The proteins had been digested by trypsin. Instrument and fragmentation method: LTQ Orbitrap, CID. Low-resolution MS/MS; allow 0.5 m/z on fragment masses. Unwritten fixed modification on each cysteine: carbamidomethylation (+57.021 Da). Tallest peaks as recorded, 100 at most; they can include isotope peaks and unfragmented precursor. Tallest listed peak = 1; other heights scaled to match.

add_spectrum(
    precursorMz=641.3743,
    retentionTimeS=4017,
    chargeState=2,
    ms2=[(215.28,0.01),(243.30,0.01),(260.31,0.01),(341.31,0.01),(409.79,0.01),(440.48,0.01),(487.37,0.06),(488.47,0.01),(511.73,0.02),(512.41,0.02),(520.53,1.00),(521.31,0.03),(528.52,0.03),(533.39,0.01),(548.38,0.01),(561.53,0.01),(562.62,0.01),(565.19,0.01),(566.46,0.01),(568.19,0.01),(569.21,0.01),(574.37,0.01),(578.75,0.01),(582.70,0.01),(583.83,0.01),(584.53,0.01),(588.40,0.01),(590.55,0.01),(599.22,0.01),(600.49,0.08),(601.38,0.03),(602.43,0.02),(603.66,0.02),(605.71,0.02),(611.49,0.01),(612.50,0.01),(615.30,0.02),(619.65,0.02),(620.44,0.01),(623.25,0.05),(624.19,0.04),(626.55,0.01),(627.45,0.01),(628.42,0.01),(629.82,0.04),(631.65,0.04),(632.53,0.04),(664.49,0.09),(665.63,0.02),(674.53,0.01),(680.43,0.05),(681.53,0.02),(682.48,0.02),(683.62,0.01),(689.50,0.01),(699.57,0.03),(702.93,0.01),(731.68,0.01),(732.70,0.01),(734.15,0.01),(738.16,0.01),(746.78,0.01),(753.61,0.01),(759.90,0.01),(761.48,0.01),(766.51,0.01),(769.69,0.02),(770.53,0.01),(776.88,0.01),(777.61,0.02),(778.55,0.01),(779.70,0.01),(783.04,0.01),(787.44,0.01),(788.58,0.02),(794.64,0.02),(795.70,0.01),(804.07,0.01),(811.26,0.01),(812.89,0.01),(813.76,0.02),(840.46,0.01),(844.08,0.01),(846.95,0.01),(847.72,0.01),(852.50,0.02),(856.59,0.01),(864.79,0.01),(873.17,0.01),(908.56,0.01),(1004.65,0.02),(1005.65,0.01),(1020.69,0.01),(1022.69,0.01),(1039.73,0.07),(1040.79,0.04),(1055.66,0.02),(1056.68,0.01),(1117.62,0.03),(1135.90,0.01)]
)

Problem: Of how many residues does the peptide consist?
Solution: 11 amino acid residues.

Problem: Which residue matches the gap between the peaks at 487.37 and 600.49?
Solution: Spacing 113.12 -> leucine or isoleucine (L/I), residue mass 113.08.

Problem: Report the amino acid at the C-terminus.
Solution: It is lysine (K).

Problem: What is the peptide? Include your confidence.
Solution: ELPENVINILK [99%]

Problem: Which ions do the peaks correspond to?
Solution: y4+ at 487.37; y4+ isotope at 488.47; y9++ at 520.53; y5+ at 600.49; y5+ isotope at 601.38; precursor-H2O++ at 632.53; b6-H2O+ at 664.49; b6-H2O+ isotope at 665.63; b6+ at 682.48; b6+ isotope at 683.62; y6+ at 699.57; y7+ at 813.76; y9+ at 1039.73; y9+ isotope at 1040.79; b10-H2O+ at 1117.62